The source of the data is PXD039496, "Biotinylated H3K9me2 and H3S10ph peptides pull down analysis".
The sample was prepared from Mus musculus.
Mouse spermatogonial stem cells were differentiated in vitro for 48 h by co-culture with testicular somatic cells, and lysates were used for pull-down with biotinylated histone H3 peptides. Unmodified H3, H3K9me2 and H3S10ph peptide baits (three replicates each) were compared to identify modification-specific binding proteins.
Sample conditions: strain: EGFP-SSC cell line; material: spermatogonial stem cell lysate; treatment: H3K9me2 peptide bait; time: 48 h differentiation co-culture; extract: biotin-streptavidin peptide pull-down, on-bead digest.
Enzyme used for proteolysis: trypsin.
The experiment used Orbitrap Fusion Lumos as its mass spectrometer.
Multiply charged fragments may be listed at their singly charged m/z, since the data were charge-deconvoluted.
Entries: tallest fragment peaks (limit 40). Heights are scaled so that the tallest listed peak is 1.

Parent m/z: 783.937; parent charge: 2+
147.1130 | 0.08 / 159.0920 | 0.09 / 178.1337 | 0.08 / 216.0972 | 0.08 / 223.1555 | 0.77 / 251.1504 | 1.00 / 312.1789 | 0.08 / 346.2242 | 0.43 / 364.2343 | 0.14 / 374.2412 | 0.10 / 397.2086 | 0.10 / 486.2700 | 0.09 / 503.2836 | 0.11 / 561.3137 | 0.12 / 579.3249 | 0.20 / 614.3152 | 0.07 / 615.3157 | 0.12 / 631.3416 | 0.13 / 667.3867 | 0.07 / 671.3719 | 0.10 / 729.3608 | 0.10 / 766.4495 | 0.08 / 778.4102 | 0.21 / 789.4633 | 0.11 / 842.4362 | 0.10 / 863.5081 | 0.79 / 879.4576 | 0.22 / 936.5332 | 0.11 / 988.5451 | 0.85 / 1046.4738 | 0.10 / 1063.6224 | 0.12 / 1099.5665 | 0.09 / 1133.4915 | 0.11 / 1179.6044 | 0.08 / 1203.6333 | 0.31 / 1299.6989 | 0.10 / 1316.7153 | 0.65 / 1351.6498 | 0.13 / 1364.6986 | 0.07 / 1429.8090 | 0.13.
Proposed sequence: HLLSQPLFQENLK, 99%
PTMs: none
Formula: C72H115N19O20
Bond coverage: 9 of 12
Source protein: ATP-dependent RNA helicase DDX24 (Ddx24, Q9ESV0)
Position in protein: 794-806
Species: Mus musculus
Measured neutral mass: 1565.859 Da
Residues whose order the peaks leave open: S4-Q5, P6-L7, N11-L12
Labelled peaks: 147.11 y1, 374.24 y3, 503.28 y4, 631.34 y5, 778.41 y6, 988.55 y8, 1203.63 y10, 1316.72 y11, 1429.81 y12, 251.15 b2, 364.23 b3, 579.32 b5, 789.46 b7, 936.53 b8, 614.32 y5-NH3, 1299.70 y11-NH3, 346.22 b3-H2O, 561.31 b5-H2O, 223.16 a2, 216.10 internal SQ, 486.27 internal QPLF, 615.32 internal PLFQE, 729.36 internal PLFQEN